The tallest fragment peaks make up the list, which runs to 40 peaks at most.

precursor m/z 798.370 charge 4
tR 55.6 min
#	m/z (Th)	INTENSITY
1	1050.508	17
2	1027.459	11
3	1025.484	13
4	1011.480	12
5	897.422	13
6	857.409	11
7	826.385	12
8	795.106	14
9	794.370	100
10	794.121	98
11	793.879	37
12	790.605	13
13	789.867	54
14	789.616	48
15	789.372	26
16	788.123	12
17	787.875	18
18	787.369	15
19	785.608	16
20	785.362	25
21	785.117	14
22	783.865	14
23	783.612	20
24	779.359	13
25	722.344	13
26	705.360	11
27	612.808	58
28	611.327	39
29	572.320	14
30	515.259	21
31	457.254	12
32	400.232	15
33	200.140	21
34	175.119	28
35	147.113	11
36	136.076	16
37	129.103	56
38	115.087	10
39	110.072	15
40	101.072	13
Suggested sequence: RKDDSYFDRYRDSFDGRGPPGPESQSR, probability 90%
Organism: Homo sapiens
Observed mass: 3189.451 Da
Order taken from the database: R1-D3, S5-D8, R9-D12, S13-D15, G16-R17, G18-P19, P20-S26
Fragment ions:
mz,ion
101.072,imm. Q
136.076,imm. Y
175.119,y1
400.232,b3
515.259,b4
612.808,y12++
787.369,y15++
787.875,y15++ isotope
793.879,parent-H2O++++
794.121,parent-NH3++++
794.370,parent-NH3++++ isotope
857.409,y8
1011.480,y10
1027.459,b8

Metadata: Derived from Homo sapiens. Protein cleavage by trypsin. Note that fragmentation was by HCD.